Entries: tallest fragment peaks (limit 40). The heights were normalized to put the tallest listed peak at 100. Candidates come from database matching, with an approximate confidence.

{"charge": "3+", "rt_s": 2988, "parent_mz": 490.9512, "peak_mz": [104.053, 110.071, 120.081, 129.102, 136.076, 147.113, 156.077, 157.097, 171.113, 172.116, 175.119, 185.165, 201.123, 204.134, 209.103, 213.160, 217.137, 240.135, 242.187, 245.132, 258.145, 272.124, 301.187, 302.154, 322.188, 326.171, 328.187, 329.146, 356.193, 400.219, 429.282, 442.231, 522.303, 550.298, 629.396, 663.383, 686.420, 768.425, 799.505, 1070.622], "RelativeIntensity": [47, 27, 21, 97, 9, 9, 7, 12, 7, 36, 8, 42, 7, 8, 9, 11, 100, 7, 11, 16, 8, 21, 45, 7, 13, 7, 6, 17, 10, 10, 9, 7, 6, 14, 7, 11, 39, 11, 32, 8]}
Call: MLGVDGVLGSLKPGK, probability 99%
Backbone bonds with an ion: 10 of 14
Assigned peaks: 147.113 = y1, 204.134 = y2, 301.187 = y3, 429.282 = y4, 629.396 = y6, 686.420 = y7, 799.505 = y8, 1070.622 = y11, 245.132 = b2, 302.154 = b3, 129.102 = y1-H2O, 217.137 = a2, 157.097 = internal GV, 171.113 = internal LG, 185.165 = internal VL-CO, 201.123 = internal SL, 213.160 = internal VL, 240.135 = internal LGS-H2O, 242.187 = internal LK, 258.145 = internal LGS, 272.124 = internal GVD, 329.146 = internal GVDG, 104.053 = immonium M

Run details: The peptides come from proteins digested with trypsin. Fragmentation mode: HCD.